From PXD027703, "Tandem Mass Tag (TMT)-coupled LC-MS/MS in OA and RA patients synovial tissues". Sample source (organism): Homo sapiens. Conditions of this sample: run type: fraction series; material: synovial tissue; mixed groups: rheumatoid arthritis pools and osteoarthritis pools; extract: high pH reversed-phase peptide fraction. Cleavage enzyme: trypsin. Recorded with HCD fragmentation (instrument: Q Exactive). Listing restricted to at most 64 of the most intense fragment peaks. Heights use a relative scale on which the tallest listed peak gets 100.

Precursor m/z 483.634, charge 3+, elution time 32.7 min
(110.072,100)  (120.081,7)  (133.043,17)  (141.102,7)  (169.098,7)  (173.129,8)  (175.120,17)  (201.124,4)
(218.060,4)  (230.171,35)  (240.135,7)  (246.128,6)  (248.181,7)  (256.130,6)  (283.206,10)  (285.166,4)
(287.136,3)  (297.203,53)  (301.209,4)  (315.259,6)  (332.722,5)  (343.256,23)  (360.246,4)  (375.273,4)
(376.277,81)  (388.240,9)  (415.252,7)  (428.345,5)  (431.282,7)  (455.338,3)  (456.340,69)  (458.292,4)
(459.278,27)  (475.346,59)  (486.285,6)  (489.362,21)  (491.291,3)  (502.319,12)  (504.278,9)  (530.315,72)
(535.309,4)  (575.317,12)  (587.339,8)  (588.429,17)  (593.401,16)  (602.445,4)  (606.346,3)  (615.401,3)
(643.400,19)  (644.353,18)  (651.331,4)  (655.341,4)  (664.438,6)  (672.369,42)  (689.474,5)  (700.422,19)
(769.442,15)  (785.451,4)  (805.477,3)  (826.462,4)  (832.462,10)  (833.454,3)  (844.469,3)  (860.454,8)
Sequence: (+229.16)-LIHALPASLER (confidence 0.99)
Explained intensity: 43%
Bond coverage: 8 of 10
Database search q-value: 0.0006
Protein match: fMet-Leu-Phe receptor (FPR1, P21462)
Observed mass: 1447.880 Da
Order not fixed by the main ion series: S8-E10
Peak labels: y1 = 175.120, y4 = 504.278, y5 = 575.317, y6 = 672.369, y7 = 785.451, b1 = 343.256, b2 = 456.340, b3 = 593.401, b3++ = 297.203, b4 = 664.438, b4++ = 332.722, y2-NH3 = 287.136, y6-NH3 = 655.341, a1 = 315.259, a2 = 428.345, internal PAS = 256.130, H immonium = 110.072, whole tag = 230.171